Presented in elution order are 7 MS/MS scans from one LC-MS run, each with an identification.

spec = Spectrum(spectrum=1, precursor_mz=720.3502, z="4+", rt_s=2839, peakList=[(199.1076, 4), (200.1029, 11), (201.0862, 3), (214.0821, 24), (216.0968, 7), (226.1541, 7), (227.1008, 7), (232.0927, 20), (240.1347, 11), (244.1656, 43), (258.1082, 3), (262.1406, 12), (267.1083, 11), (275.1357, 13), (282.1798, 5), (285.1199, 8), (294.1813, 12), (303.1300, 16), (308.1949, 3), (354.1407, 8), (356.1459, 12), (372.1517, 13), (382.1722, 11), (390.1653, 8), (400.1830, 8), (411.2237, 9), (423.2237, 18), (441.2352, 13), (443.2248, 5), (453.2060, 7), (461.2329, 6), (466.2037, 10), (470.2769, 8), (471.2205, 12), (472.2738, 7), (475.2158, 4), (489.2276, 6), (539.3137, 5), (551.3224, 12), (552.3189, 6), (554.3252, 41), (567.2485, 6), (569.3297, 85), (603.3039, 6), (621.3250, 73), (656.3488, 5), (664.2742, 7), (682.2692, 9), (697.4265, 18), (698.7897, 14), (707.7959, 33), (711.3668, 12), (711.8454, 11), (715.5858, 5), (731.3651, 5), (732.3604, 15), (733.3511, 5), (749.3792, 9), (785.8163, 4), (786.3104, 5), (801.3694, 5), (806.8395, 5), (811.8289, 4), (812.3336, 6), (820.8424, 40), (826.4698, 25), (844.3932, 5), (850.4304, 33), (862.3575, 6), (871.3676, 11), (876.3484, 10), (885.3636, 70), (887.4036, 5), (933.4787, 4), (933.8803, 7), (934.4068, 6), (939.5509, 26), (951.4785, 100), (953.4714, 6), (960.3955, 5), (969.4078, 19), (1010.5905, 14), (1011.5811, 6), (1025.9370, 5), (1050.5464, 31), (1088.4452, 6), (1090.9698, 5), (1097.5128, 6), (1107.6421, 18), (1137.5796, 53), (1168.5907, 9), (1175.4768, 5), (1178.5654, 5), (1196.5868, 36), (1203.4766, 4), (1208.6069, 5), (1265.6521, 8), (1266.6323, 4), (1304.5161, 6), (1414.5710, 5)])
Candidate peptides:
1) AQEHTDTGDRSESPEEPALEKPPLDK via the M+2 peak: 99%
Theoretical neutral mass: 2875.3472 Da; Bond coverage: 15 of 25
Interpreted peaks: b2 200.1029, y2 262.1406, PAL internal 282.1798, PPL internal 308.1949, HTD internal 354.1407, PEE internal 356.1459, EPAL internal 411.2237, PPLD internal 423.2237, b4 466.2037, y8^2+ 470.2769, y4 472.2738, y5-H2O 551.3224, y10^2+ 554.3252, b5 567.2485, y5 569.3297, b12^2+ 664.2742, b6 682.2692, y6 697.4265, b13-H2O^2+ 698.7897, b13^2+ 707.7959, precursor-NH3^4+ 715.5858, y20^3+ 732.3604, b15-H2O^2+ 811.8289, b15-NH3^2+ 812.3336, b15^2+ 820.8424, y7 826.4698, b16-H2O^2+ 876.3484, b16^2+ 885.3636, b17^2+ 933.8803, y8 939.5509, b18-H2O^2+ 960.3955, b18^2+ 969.4078, y9 1010.5905, b19^2+ 1025.9370, y10 1107.6421, b13 1414.5710

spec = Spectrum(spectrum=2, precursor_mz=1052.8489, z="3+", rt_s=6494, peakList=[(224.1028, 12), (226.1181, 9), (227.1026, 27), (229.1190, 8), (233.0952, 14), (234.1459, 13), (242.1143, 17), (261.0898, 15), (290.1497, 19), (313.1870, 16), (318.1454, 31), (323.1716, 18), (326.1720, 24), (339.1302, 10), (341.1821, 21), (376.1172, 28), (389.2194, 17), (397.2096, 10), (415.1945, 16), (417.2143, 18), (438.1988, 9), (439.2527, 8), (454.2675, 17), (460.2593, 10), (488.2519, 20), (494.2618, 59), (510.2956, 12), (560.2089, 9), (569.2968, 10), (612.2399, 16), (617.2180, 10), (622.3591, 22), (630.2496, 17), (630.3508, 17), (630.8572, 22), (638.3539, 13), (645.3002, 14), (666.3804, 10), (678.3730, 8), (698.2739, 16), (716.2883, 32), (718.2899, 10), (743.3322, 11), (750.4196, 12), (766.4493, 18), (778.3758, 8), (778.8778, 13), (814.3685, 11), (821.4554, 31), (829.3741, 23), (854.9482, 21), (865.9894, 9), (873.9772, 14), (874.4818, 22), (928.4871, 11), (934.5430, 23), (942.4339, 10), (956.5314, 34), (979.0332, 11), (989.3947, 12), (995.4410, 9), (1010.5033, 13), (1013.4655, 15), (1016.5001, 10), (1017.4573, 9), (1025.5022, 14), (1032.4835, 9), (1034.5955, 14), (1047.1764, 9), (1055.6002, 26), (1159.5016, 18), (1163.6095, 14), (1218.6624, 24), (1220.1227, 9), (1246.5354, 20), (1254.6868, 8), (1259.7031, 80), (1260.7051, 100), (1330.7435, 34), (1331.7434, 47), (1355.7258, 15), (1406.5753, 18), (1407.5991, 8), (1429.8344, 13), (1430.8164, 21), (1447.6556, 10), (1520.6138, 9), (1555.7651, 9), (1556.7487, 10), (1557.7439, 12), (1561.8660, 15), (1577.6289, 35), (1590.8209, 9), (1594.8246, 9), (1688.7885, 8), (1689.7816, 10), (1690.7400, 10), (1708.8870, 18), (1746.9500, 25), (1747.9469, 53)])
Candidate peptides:
1) ETFHDIAQAASEFPGAQHYVGGNAALIGQR via the M+1 peak: 90%
Theoretical neutral mass: 3154.5221 Da; Bond coverage: 11 of 29
Interpreted peaks: b5-H2O 612.2399, b5 630.2496, y13^2+ 678.3730, b6 743.3322, b7 814.3685, y17^2+ 854.9482, y18^2+ 928.4871, b8 942.4339, y10 956.5314, b9-H2O 995.4410, b9 1013.4655, y11 1055.6002, y12 1218.6624, y13 1355.7258, b13 1447.6556, y16-NH3 1594.8246, y17 1708.8870

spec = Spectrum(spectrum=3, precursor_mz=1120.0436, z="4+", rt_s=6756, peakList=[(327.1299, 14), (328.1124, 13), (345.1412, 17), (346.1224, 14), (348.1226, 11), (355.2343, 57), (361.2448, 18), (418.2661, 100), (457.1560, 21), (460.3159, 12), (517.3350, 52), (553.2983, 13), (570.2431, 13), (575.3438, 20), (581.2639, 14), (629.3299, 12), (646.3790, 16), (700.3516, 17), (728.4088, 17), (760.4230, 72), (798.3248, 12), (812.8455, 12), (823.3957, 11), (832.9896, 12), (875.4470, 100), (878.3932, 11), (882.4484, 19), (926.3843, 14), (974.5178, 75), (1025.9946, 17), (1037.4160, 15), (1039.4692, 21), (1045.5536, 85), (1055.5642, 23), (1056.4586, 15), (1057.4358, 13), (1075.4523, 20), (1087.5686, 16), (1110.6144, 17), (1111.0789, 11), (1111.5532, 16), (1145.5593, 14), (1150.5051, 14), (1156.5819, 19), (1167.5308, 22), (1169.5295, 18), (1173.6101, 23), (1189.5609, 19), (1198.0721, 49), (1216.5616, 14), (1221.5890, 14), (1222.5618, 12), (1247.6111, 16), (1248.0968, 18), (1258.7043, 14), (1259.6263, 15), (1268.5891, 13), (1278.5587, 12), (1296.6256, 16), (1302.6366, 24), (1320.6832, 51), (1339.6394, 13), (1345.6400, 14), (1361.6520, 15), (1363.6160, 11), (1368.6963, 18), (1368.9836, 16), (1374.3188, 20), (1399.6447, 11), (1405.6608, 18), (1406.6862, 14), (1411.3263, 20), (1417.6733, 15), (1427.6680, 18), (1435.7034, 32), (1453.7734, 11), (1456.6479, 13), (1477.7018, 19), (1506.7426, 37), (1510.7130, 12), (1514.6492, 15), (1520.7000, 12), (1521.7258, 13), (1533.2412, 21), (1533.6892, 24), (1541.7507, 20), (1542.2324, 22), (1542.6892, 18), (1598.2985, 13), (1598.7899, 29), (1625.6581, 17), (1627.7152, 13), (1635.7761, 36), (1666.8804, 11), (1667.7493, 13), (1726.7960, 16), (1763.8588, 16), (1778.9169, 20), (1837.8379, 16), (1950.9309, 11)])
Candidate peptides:
1) LIQSEEINDTHIQTMDLVSQETGEKEADFQAVDNEVGLTK via the M+2 peak: 90%
2) LIQSEEIN[+0.9840]DTHIQTMDLVSQETGEKEADFQAVDNEVGLTK via the M+1 peak: 5%
Deamidation and a 13C precursor both add about 1 Da.
Theoretical neutral mass: 4474.1333 Da; Bond coverage: 25 of 39
Interpreted peaks (top candidate): QSE-H2O internal 327.1299, SEE-H2O internal 328.1124, QSE internal 345.1412, SEE internal 346.1224, TMD internal 348.1226, b3 355.2343, y3 361.2448, y4 418.2661, y5 517.3350, b5-H2O 553.2983, y6 646.3790, b6 700.3516, y7 760.4230, y8 875.4470, y16^2+ 882.4484, y9 974.5178, y19^2+ 1025.9946, y10 1045.5536, y30^3+ 1111.5532, y21-H2O^2+ 1145.5593, y11-NH3 1156.5819, y11 1173.6101, y22-NH3^2+ 1189.5609, y22^2+ 1198.0721, y33^3+ 1221.5890, y23^2+ 1247.6111, y12 1320.6832, y25^2+ 1361.6520, y37^3+ 1374.3188, y13-H2O 1417.6733, y13 1435.7034, y27^2+ 1477.7018, y14 1506.7426, b27^2+ 1520.7000, b13 1521.7258, y28-NH3^2+ 1533.2412, y28^2+ 1541.7507, y29^2+ 1598.2985, y29^2+ isotope 1598.7899, y15 1635.7761, y16 1763.8588

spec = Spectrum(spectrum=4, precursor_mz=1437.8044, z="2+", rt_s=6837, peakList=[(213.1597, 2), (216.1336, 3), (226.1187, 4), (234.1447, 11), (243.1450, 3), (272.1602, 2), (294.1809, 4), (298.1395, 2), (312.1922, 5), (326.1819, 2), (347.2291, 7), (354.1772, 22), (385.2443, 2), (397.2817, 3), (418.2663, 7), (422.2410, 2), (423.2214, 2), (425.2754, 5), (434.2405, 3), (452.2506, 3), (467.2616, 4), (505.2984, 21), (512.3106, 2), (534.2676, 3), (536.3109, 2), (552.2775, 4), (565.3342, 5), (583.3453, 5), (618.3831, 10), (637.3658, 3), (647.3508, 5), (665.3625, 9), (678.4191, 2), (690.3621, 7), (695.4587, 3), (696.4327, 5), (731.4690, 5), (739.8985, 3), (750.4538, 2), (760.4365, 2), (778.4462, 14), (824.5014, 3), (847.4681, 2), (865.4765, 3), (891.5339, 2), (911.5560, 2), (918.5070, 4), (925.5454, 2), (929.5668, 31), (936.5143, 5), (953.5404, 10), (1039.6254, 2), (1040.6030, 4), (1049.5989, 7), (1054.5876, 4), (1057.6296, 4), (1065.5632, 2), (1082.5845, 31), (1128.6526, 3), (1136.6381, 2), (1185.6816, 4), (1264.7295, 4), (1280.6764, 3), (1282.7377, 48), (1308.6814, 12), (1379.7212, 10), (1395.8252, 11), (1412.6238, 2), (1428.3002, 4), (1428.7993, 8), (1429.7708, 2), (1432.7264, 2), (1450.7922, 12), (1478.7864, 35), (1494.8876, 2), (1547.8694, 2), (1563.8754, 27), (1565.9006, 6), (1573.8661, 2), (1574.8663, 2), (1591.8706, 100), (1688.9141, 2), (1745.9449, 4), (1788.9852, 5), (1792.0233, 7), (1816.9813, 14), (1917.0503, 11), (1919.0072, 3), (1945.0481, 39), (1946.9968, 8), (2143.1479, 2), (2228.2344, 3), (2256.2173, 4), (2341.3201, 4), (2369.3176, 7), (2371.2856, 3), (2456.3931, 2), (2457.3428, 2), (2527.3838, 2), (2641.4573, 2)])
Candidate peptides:
1) VLVQVREEEPEAVLPGAQPTLISAISK via the M+1 peak: 99%
Theoretical neutral mass: 2872.5910 Da; Bond coverage: 19 of 26
Interpreted peaks: b2 213.1597, y2-H2O 216.1336, QP internal 226.1187, y2 234.1447, ISA internal 272.1602, PTL-H2O internal 294.1809, PEA internal 298.1395, PTL internal 312.1922, y3 347.2291, PGAQ internal 354.1772, LISA internal 385.2443, y4 418.2663, PTLI internal 425.2754, y5 505.2984, PTLIS internal 512.3106, PGAQPT internal 552.2775, PTLISA internal 583.3453, y6 618.3831, b6 695.4587, y7 731.4690, b13^2+ 739.8985, b7 824.5014, y9-H2O 911.5560, a8 925.5454, y9 929.5668, b8-NH3 936.5143, b8 953.5404, y10-H2O 1039.6254, y10-NH3 1040.6030, a9 1054.5876, y10 1057.6296, b9-NH3 1065.5632, b9 1082.5845, y11 1128.6526, y12 1185.6816, y13-H2O 1264.7295, y13 1282.7377, b11 1308.6814, b12 1379.7212, y14 1395.8252, precursor-H2O^2+ 1428.3002, precursor-NH3^2+ 1428.7993, a13 1450.7922, b13 1478.7864, y15 1494.8876, a14 1563.8754, b14-H2O 1573.8661, b14-H2O isotope 1574.8663, b14 1591.8706, b15 1688.9141, b16 1745.9449, a17 1788.9852, y18 1792.0233, b17 1816.9813, a18 1917.0503, b18 1945.0481, b20 2143.1479, a21 2228.2344, b21 2256.2173, a22 2341.3201, b22 2369.3176, b24 2527.3838

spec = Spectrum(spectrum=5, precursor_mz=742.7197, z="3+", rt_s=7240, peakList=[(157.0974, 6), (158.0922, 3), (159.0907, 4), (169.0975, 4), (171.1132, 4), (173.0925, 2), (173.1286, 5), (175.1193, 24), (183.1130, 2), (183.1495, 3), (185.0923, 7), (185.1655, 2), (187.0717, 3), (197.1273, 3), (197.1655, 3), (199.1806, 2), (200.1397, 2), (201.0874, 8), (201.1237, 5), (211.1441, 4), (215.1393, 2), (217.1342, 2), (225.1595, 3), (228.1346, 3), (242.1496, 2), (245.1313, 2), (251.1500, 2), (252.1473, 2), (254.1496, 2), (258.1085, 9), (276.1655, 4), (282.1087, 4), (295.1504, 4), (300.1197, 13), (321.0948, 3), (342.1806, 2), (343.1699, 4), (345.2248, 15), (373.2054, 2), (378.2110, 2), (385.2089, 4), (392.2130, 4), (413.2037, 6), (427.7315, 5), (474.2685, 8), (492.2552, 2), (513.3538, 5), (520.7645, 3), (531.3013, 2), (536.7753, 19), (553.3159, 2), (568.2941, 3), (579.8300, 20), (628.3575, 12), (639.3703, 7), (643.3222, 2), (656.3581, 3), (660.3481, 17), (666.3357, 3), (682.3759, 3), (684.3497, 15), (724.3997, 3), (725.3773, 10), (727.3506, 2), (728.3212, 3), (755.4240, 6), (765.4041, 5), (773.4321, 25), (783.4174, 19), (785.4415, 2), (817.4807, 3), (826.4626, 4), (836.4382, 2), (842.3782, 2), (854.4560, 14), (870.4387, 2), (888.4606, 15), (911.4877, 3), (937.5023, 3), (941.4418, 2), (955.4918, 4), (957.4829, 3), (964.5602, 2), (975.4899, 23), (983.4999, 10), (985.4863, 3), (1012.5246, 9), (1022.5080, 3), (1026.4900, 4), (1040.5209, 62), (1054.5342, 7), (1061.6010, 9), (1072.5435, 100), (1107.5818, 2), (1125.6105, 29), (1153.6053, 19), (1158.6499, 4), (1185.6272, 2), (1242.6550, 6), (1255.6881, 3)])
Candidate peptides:
1) EGRPLMVAEGLPSDLWEGLR via the M+1 peak: 99%
Theoretical neutral mass: 2224.1310 Da; Bond coverage: 16 of 19
Interpreted peaks: PS-CO internal 157.0974, y1-NH3 158.0922, imm W 159.0907, VA internal 171.1132, AE-CO internal 173.0925, y1 175.1193, PL-CO internal 183.1495, PS internal 185.0923, b2 187.0717, AE internal 201.0874, PL internal 211.1441, LM internal 245.1313, AEG internal 258.1085, PSD-H2O internal 282.1087, PSD internal 300.1197, b3 343.1699, y3 345.2248, y6-H2O^2+ 378.2110, b7^2+ 392.2130, LPSD internal 413.2037, b8^2+ 427.7315, y4 474.2685, b9^2+ 492.2552, b10^2+ 520.7645, y9^2+ 536.7753, b5 553.3159, y5-NH3 643.3222, a6 656.3581, y5 660.3481, b6-H2O 666.3357, b6 684.3497, PSDLWE internal 728.3212, y6-H2O 755.4240, b7-H2O 765.4041, y6 773.4321, b7 783.4174, a8 826.4626, b8-H2O 836.4382, b8 854.4560, y7 888.4606, y8-H2O 957.4829, y8 975.4899, b9 983.4999, a10 1012.5246, b10-H2O 1022.5080, b10 1040.5209, y9-H2O 1054.5342, y9 1072.5435, a11 1125.6105, b11 1153.6053, y10 1185.6272, y11 1242.6550

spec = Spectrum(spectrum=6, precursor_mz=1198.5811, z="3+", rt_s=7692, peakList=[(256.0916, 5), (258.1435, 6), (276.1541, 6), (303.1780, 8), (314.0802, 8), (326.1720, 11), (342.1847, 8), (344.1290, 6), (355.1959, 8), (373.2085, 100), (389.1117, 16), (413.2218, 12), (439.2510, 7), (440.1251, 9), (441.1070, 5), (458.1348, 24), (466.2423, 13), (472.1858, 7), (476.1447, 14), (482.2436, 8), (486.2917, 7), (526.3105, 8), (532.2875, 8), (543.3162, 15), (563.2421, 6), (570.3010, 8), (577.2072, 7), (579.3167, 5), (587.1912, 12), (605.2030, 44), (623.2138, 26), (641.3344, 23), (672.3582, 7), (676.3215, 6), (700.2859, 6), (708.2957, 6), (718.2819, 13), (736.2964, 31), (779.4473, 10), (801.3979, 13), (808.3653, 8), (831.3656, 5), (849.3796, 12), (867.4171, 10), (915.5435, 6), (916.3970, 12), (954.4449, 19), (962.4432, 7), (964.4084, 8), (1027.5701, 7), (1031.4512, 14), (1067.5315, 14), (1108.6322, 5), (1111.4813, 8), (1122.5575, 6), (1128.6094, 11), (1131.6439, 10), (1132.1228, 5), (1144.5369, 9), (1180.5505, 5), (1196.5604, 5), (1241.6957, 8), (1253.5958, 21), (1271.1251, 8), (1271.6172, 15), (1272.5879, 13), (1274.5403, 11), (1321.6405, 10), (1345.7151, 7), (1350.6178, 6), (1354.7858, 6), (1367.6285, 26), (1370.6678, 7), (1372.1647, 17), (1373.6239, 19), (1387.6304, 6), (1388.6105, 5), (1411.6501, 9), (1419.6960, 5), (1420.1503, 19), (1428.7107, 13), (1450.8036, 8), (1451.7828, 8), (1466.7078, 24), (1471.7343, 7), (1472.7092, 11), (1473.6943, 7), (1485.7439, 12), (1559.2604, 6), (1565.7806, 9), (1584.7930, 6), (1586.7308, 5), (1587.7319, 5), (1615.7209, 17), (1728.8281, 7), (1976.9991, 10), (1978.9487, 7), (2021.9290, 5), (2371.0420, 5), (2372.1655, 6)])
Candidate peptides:
1) DLPLMALPPC[+57.0215]HALC[+57.0215]QFYVVNGELSC[+57.0215]QLYQR via the M+1 peak: 99%
Theoretical neutral mass: 3591.7135 Da; Bond coverage: 17 of 29
Interpreted peaks: y2 303.1780, b3 326.1720, PLM internal 342.1847, PLMA internal 413.2218, b4 439.2510, y3 466.2423, PLMAL internal 526.3105, PPC[+57.0215]HA internal 563.2421, b5 570.3010, y4 579.3167, b6 641.3344, PPC[+57.0215]HAL internal 676.3215, y6 867.4171, y7 954.4449, y8 1067.5315, y9 1196.5604, y10 1253.5958, y11-NH3 1350.6178, y11 1367.6285, y23-NH3^2+ 1411.6501, y23^2+ 1420.1503, y12 1466.7078, y13 1565.7806, y14 1728.8281

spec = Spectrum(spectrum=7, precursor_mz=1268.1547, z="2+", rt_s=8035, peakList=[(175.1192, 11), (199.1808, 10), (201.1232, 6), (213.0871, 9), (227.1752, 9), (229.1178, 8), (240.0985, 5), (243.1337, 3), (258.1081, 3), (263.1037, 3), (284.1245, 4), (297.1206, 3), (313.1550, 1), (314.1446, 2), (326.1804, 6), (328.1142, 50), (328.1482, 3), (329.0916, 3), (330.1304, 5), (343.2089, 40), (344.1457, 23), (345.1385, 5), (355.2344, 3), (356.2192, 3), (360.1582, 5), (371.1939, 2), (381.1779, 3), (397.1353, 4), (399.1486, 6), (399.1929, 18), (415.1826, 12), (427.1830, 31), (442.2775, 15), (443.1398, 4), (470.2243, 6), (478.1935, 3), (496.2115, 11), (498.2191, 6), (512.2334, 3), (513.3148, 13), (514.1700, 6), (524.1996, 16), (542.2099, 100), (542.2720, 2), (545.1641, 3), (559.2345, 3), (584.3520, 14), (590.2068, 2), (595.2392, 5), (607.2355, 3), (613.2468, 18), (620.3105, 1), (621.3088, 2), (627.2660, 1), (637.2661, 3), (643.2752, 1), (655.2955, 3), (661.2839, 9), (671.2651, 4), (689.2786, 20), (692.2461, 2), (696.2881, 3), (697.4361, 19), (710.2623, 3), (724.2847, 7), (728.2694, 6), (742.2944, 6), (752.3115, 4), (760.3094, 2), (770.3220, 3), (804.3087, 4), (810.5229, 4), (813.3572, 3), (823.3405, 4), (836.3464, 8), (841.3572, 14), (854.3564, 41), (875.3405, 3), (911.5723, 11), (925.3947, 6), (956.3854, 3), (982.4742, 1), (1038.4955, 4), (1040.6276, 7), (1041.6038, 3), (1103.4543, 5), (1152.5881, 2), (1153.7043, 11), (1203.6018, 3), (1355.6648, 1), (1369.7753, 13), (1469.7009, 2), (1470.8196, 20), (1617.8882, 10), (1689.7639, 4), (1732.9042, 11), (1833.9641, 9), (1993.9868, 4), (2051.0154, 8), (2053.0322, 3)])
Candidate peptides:
1) LLEQGC[+57.0215]TDFTTDLETILAAVPAR via the M+1 peak: 90%
Theoretical neutral mass: 2533.2734 Da; Bond coverage: 18 of 22
Interpreted peaks: y1 175.1192, a2 199.1808, b2 227.1752, y3-NH3 326.1804, y3 343.2089, LAAV internal 355.2344, b3 356.2192, LEQ internal 371.1939, y4 442.2775, y5 513.3148, y6 584.3520, y7 697.4361, y8 810.5229, y9 911.5723, y11 1153.7043, y13 1369.7753, y14 1470.8196, y15 1617.8882, y16 1732.9042, y17 1833.9641, y18 1993.9868, y19 2051.0154

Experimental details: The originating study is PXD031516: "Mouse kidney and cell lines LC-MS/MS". The specimen is from Mus musculus. Recorded for this sample: genotype: wild type. The sample was digested using trypsin. MS/MS fragmentation: HCD.